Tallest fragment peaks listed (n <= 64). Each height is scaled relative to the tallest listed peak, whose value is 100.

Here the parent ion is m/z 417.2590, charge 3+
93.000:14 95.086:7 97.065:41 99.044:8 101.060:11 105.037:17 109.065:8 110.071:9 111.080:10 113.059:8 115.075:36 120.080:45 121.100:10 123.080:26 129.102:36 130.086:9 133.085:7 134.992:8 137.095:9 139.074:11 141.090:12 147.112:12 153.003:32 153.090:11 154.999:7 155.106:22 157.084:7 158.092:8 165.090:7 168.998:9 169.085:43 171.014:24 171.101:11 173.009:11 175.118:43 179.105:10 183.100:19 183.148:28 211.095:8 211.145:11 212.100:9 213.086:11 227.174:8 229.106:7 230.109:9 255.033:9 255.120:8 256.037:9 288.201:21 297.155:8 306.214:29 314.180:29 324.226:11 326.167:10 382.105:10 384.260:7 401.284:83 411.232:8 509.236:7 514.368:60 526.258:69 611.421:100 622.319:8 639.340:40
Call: KANPDLPILIR, near certain
Precursor mass error: -0.2 ppm; Intensity explained: 47%; Protein match: NADH dehydrogenase [ubiquinone] 1 alpha subcomplex subunit 2 (NDUFA2, H9EV74); Protein positions: 46-56; Taxon: Macaca mulatta; Residues the ladder does not order: K1-N3
Interpreted peaks: 158.092 (y(1)-NH3); 175.118 (y(1)); 212.100 (NP internal); 213.086 (PD internal); 227.174 (IL internal); 255.120 (b(5)-NH3^2+); 288.201 (y(2)); 297.155 (b(3)-NH3); 306.214 (y(5)^2+); 314.180 (b(3)); 324.226 (LPI internal); 326.167 (PDL internal); 384.260 (y(3)-NH3); 401.284 (y(3)); 411.232 (b(4)); 509.236 (b(5)-NH3); 514.368 (y(4)); 526.258 (b(5)); 611.421 (y(5)); 622.319 (b(6)-NH3); 639.340 (b(6))

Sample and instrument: Species listed for the study: Macaca mulatta and Rattus norvegicus. Sample conditions: material: dorsolateral prefrontal cortex; time: 28.6 years of age; age group: aged; extract: heat-stable fraction, total lysate (unenriched). The proteins underwent trypsin digestion. Instrument | Q Exactive.